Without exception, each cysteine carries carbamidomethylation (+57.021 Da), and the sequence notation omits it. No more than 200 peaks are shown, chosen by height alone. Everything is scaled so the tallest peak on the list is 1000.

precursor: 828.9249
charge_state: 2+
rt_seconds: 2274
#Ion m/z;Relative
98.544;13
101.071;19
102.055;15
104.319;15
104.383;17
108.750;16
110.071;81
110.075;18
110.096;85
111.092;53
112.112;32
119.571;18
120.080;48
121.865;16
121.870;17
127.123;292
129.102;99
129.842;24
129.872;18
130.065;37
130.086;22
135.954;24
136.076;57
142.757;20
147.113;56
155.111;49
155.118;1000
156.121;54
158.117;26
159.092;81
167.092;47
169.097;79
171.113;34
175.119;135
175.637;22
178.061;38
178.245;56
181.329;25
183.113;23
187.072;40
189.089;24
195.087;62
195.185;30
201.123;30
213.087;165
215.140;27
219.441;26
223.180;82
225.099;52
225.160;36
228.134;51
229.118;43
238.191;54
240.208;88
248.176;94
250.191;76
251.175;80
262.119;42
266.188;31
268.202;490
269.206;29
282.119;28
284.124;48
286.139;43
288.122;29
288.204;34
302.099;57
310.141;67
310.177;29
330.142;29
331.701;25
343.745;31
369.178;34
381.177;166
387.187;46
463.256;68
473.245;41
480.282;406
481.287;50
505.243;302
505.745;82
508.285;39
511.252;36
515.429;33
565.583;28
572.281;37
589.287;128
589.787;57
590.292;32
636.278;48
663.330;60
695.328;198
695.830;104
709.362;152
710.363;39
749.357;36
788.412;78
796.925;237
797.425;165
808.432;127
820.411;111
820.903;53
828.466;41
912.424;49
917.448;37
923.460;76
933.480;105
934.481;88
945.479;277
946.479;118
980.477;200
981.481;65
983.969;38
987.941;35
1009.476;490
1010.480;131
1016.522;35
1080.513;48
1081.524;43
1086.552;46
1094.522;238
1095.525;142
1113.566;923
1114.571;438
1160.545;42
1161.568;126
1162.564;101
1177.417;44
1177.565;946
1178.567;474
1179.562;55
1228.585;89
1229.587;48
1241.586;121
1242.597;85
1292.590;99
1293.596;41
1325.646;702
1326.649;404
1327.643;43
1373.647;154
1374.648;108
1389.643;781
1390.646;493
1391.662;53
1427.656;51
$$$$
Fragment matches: 175.119 (y1); 636.278 (y6); 749.357 (y7); 912.424 (y8); 1009.476 (y9); 505.243 (y9++); 1080.513 (y10); 1177.565 (y11); 589.287 (y11++); 1292.590 (y12); 1389.643 (y13); 695.328 (y13++); 155.118 (b1); 268.202 (b2); 480.282 (b4); 572.281 (y6-CH4SO); 945.479 (y9-CH4SO); 473.245 (y9-CH4SO++); 1016.522 (y10-CH4SO); 1113.566 (y11-CH4SO); 1160.545 (y11-NH3); 1325.646 (y13-CH4SO); 663.330 (y13-CH4SO++); 250.191 (b2-H2O); 251.175 (b2-NH3); 463.256 (b4-NH3); 127.123 (a1); 240.208 (a2); 796.925 (precursor-CH4SO++); 820.411 (precursor-NH3++); 169.097 (internal PA); 187.072 (internal AD); 213.087 (internal PD); 284.124 (internal DPA); 310.141 (internal PDP); 381.177 (internal PDPA); 136.076 (imm(Y)); 156.121 (b1 13C); 269.206 (b2 13C); 481.287 (b4 13C); 505.745 (y9++ 13C); 589.787 (y11++ 13C); 590.292 (y11++ 13C2); 695.830 (y13++ 13C); 797.425 (precursor-CH4SO++ 13C); 946.479 (y9-CH4SO 13C); 1010.480 (y9 13C); 1081.524 (y10 13C); 1114.571 (y11-CH4SO 13C); 1178.567 (y11 13C); 1179.562 (y11 13C2); 1293.596 (y12 13C); 1326.649 (y13-CH4SO 13C); 1327.643 (y13-CH4SO 13C2); 1390.646 (y13 13C)
Proposed peptide: (+26)-KLPDPAPYIAM(ox)GADR (fair)

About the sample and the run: This sample is of Prevotella intermedia ATCC 25611 = DSM 20706 origin. Sample details: strain: ATCC 25611. Digested with trypsin. The instrument used was Orbitrap Fusion Lumos.